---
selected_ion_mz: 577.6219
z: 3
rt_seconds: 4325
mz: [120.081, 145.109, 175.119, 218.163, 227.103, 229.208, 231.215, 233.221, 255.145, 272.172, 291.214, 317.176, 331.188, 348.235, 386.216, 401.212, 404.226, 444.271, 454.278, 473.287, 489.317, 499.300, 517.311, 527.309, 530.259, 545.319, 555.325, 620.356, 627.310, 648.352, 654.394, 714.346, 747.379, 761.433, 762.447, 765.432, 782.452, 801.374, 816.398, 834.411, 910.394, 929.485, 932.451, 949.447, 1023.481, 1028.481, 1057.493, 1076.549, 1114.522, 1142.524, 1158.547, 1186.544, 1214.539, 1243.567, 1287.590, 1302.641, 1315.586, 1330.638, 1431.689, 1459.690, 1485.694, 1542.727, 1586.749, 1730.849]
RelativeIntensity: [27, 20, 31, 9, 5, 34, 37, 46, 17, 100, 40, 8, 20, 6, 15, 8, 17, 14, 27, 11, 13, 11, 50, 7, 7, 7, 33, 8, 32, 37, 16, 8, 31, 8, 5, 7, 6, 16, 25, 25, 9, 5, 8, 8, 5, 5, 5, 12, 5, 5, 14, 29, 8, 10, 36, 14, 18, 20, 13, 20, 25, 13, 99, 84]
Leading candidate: no peptide assigned
Observed mass: 1729.844 Da

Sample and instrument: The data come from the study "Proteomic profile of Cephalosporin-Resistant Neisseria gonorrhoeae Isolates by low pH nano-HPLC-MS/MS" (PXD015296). Material from Neisseria gonorrhoeae was analysed. The study compares the whole-cell proteomes of three extended-spectrum cephalosporin-resistant Neisseria gonorrhoeae clinical isolates with the susceptible reference strain ATCC 49226 to explore resistance mechanisms. All four strains were labelled with iTRAQ 4plex, mixed, and fractionated by high-pH reversed-phase chromatography before low-pH nano-LC-MS/MS. Digestion was done with trypsin. MS instrument: Q Exactive.